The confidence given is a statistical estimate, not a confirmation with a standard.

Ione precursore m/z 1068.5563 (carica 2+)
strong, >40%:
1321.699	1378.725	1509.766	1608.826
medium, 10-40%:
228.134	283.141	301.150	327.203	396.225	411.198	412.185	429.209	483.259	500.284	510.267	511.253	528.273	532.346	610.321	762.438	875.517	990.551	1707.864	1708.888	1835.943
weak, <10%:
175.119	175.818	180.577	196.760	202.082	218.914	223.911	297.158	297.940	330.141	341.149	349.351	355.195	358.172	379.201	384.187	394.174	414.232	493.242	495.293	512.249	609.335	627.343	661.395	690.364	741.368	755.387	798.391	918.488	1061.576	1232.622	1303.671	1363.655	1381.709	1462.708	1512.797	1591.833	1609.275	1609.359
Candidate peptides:
1. NSVGAVVMGPYADLTEGTKVK	secure
Mods: none
Molecular formula: C93H154N24O31S
Monoisotopic mass: 2135.0933 Da
Mass error: +2.2 ppm
Share of listed intensity explained: 75%
Cleavages seen: 14 of 20
Measured neutral mass: 2135.098 Da
Residues the ladder does not order: N1-S2, P10-Y11, G17-K21
Peaks accounted for: 1378.73 is y13, 1509.77 is y14, 1608.83 is y15, 1321.70 is y12, 610.32 is b7-NH3, 511.25 is b6-NH3, 528.27 is b6, 429.21 is b5, 510.27 is b6-H2O, 875.52 is y8, 228.13 is int(VGA), 412.19 is b5-NH3, 532.35 is y5, 411.20 is b5-H2O, 301.15 is b3, 283.14 is b3-H2O, 990.55 is y9, 327.20 is int(VGAV), 1835.94 is y18, 762.44 is y7, 500.28 is a6, 1061.58 is y10, 627.34 is b7, 202.08 is b2, 358.17 is b4, 661.40 is y6, 918.49 is y18^2, 741.37 is b8-NH3, 1303.67 is y12-H2O, 798.39 is b9-NH3, 609.34 is b7-H2O, 341.15 is b4-NH3, 755.39 is y14^2, 1591.83 is y15-NH3

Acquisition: Sample details: organism: unclassified Chromatiaceae bacterium; strain: isolate SS13; material: cells. Digestion of the proteins employed trypsin. Instrument = Q Exactive HF.